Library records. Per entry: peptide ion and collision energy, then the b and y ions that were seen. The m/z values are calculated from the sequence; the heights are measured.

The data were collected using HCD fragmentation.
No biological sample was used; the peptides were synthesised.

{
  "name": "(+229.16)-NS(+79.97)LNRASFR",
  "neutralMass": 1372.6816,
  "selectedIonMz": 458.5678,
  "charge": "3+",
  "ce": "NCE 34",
  "ions": [[175.12,34,"y1"],[318.68,5,"y5^2"],[322.19,4,"y2"],[344.21,7,"b1"],[375.70,7,"y6^2"],[409.22,14,"y3"],[432.25,100,"y7^2"],[447.72,2,"b5^2"],[480.26,16,"y4"],[511.21,1,"b2"]]
}

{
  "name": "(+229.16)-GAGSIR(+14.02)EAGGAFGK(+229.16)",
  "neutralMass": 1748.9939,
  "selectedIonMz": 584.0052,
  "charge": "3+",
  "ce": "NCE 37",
  "ions": [[120.08,21,"immonium F"],[287.19,11,"b1"],[290.69,9,"y3^2"],[358.23,14,"b2"],[376.28,23,"y1"],[393.25,23,"b6^2"],[415.25,11,"b3"],[433.30,100,"y2"],[457.77,19,"b7^2"],[493.29,4,"b8^2"],[502.28,69,"b4"],[521.80,8,"b9^2"],[550.31,10,"b10^2"],[568.32,6,"y9^2"],[580.37,89,"y3"],[585.83,11,"b11^2"],[615.37,56,"b5"],[624.87,5,"y10^2"],[651.40,25,"y4"],[659.36,12,"b12^2"],[687.87,14,"b13^2"],[708.42,27,"y5"],[732.41,14,"y13^2"],[765.45,71,"y6"],[836.48,53,"y7"],[965.53,28,"y8"]]
}

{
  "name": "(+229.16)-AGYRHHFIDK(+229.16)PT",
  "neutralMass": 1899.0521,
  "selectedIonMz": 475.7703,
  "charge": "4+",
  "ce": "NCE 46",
  "ions": [[120.07,8,"y1"],[120.08,100,"immonium F"],[217.12,67,"y2"],[301.21,10,"b1"],[339.20,36,"b4^2"],[358.23,10,"b2"],[407.73,38,"b5^2"],[476.26,66,"b6^2"],[521.29,14,"b3"],[549.79,14,"b7^2"],[574.38,9,"y3"],[606.34,6,"b8^2"],[663.85,22,"b9^2"],[677.39,17,"b4"],[689.40,8,"y4"],[814.45,3,"b5"]]
}

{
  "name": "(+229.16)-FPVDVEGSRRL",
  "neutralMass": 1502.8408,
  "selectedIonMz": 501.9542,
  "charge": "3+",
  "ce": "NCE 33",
  "ions": [[288.20,3,"y2"],[294.68,32,"y5^2"],[359.20,2,"y6^2"],[377.24,37,"b1"],[408.74,100,"y7^2"],[466.25,2,"y8^2"],[474.29,2,"b2"],[564.31,18,"y10^2"],[573.36,9,"b3"],[588.36,1,"y5"],[608.83,2,"b9^2"],[688.39,68,"b4"],[787.46,5,"b5"],[916.50,5,"b6"]]
}

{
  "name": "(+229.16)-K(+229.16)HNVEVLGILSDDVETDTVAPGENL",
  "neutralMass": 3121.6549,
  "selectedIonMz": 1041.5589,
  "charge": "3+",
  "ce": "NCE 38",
  "ions": [[132.10,2,"y1"],[246.14,8,"y2"],[362.75,2,"b2^2"],[375.19,2,"y3"],[419.77,6,"b3^2"],[432.21,2,"y4"],[469.30,8,"b4^2"],[529.26,70,"y5"],[533.82,46,"b5^2"],[583.36,42,"b6^2"],[587.43,15,"b1"],[600.30,18,"y6"],[639.90,34,"b7^2"],[668.41,100,"b8^2"],[724.95,48,"b9^2"],[781.50,18,"b10^2"],[825.01,5,"b11^2"],[838.53,6,"b3"],[882.52,11,"b12^2"],[937.60,5,"b4"],[940.04,39,"b13^2"],[989.57,7,"b14^2"],[1054.09,8,"b15^2"],[1066.64,13,"b5"],[1104.62,1,"b16^2"],[1162.13,6,"b17^2"],[1165.71,9,"b6"],[1212.65,1,"b18^2"],[1278.79,7,"b7"],[1335.81,6,"b8"],[1448.90,4,"b9"],[1561.98,2,"b10"]]
}

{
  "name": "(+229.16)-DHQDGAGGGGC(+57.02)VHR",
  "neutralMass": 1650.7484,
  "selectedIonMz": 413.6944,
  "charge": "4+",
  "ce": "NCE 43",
  "ions": [[156.59,9,"y2^2"],[175.12,100,"y1"],[241.63,14,"b2^2"],[305.66,22,"b3^2"],[312.18,76,"y2"],[343.16,13,"y6^2"],[345.20,99,"b1"],[363.17,28,"b4^2"],[371.67,15,"y7^2"],[391.69,81,"b5^2"],[411.25,32,"y3"],[427.20,14,"b6^2"],[455.71,21,"b7^2"],[482.26,65,"b2"],[484.23,11,"b8^2"],[571.28,11,"y4"],[685.32,9,"y6"],[742.34,9,"y7"],[799.36,10,"y8"]]
}

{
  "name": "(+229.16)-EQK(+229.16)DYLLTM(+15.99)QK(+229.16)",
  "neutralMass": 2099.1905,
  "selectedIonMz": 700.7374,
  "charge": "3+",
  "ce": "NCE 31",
  "ions": [[326.19,3,"y3^2"],[359.21,8,"b1"],[376.28,15,"y1"],[376.71,6,"y4^2"],[422.77,6,"b3^2"],[433.25,2,"y5^2"],[480.28,100,"b4^2"],[504.33,19,"y2"],[561.81,33,"b5^2"],[618.36,67,"b6^2"],[651.37,20,"y3"],[674.90,70,"b7^2"],[725.42,30,"b8^2"],[752.42,21,"y4"],[798.94,5,"b9^2"],[807.47,3,"y9^2"],[862.97,6,"b10^2"],[865.50,13,"y5"],[871.50,6,"y10^2"],[959.56,5,"b4"],[978.59,4,"y6"],[1122.62,3,"b5"],[1141.65,15,"y7"],[1235.70,5,"b6"],[1256.68,1,"y8"],[1348.79,6,"b7"],[1449.84,1,"b8"]]
}

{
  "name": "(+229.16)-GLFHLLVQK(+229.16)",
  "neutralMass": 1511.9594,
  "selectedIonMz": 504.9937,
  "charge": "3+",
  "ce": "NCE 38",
  "ions": [[287.19,2,"b1"],[342.71,100,"b4^2"],[376.28,24,"y1"],[399.25,24,"b5^2"],[400.28,15,"b2"],[455.79,4,"b6^2"],[504.33,30,"y2"],[547.34,68,"b3"],[603.40,25,"y3"],[684.40,17,"b4"],[716.49,15,"y4"],[797.49,2,"b5"],[829.57,3,"y5"]]
}

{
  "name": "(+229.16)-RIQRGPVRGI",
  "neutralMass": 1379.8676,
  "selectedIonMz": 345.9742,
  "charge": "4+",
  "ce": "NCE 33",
  "ions": [[132.10,4,"y1"],[189.12,4,"y2"],[193.64,9,"b1^2"],[250.18,4,"b2^2"],[261.84,14,"b4^3"],[271.18,7,"y5^2"],[280.85,5,"b5^3"],[299.69,2,"y6^2"],[313.20,5,"b6^3"],[314.21,13,"b3^2"],[345.22,22,"y3"],[346.22,100,"b7^3"],[377.74,4,"y7^2"],[386.27,2,"b1"],[392.26,3,"b4^2"],[398.26,26,"b8^3"],[417.26,15,"b9^3"],[441.77,19,"y8^2"],[444.29,24,"y4"],[469.30,2,"b6^2"],[498.31,8,"y9^2"],[499.36,1,"b2"],[518.83,6,"b7^2"],[541.35,14,"y5"],[598.37,12,"y6"],[627.41,1,"b3"]]
}

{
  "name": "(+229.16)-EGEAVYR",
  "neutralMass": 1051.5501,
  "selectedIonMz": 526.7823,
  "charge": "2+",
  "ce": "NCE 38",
  "ions": [[175.12,93,"y1"],[338.18,6,"y2"],[359.21,18,"b1"],[416.23,6,"b2"],[437.25,2,"y3"],[508.29,35,"y4"],[545.28,44,"b3"],[616.31,90,"b4"],[694.35,36,"y6"],[715.38,100,"b5"],[878.45,29,"b6"]]
}